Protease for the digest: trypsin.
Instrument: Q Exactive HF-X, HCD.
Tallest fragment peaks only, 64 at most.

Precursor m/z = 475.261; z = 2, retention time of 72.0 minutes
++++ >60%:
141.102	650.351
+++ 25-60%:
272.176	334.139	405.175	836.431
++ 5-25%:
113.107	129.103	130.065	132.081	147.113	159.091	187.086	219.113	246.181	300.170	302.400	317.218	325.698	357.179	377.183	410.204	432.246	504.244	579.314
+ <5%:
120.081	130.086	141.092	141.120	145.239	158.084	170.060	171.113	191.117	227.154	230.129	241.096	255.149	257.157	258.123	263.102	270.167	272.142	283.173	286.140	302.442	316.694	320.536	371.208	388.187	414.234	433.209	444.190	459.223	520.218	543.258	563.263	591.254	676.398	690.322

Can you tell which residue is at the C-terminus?
K = lysine.

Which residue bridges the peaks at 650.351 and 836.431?
For a gap of 186.080, the match is tryptophan (W), with residue mass 186.079.

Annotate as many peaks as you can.
y6 (650.35); a2 (272.18); y7 (836.43); int(AFD) (334.14); int(AFDA) (405.18); immonium W (159.09); y5 (579.31); b2 (300.17); y3 (317.22); y1 (147.11); y4 (432.25); y2 (246.18); y7-NH3++ (410.20); int(AF) (219.11); y1-H2O (129.10); y1-NH3 (130.09); int(DAV) (286.14); int(WA) (258.12); int(AF-CO) (191.12); immonium F (120.08); int(FD) (263.10); int(FDAV) (433.21); int(WAFD) (520.22); int(WA-CO) (230.13); b3 (371.21); y4-H2O (414.23); int(AV) (171.11)

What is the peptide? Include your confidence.
1) LWAFDAVK (0.99)

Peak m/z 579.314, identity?
The signal at m/z 579.314 corresponds to y5, namely the last 5 residues (FDAVK), charge 1+.

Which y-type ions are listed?
y1, y2, y3, y4, y5, y6 and y7.

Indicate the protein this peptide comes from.
Protein AMBP (AMBP, P02760), residues 302 to 309.

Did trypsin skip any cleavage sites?
No site was missed.